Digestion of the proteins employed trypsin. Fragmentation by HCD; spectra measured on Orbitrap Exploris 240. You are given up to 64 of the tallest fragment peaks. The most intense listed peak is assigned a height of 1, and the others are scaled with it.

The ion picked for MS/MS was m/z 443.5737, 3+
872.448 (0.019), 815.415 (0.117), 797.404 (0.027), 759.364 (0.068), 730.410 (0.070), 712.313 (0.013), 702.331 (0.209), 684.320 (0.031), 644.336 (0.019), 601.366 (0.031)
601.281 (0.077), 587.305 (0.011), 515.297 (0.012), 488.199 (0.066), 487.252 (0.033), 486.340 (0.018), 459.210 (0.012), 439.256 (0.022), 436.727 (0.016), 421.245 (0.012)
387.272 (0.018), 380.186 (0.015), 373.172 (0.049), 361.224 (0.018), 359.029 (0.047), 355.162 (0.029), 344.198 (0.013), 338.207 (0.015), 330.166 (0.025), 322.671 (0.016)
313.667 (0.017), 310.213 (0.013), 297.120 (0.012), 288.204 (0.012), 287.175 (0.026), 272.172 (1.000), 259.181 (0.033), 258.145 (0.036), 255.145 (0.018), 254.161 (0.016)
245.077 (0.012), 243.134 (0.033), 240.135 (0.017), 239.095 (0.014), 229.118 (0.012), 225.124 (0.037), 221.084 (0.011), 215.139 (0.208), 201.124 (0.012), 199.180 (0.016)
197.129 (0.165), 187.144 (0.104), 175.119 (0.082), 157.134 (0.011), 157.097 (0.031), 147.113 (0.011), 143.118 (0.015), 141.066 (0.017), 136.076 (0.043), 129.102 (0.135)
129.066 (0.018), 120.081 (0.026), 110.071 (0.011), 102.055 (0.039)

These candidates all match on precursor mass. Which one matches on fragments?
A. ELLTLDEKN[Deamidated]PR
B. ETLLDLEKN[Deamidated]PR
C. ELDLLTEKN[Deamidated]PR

Answer: A

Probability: 99%
Fragment assignments:
102.055  a1
175.119  y1
201.124  LD-CO internal
215.139  a2
225.124  b2-H2O
229.118  LD internal
240.135  EK-H2O internal
243.134  b2
245.077  DE internal
254.161  y2-H2O
255.145  y2-NH3
258.145  EK internal
272.172  y2
313.667  y5-H2O^2
322.671  y5^2
330.166  TLD internal
338.207  b3-H2O
355.162  DEK-H2O internal
373.172  DEK internal
380.186  y6^2
436.727  y7^2
439.256  b4-H2O
459.210  TLDE internal
487.252  y8^2
488.199  DEKN[Deamidated] internal
515.297  y4
644.336  y5
759.364  y6
872.448  y7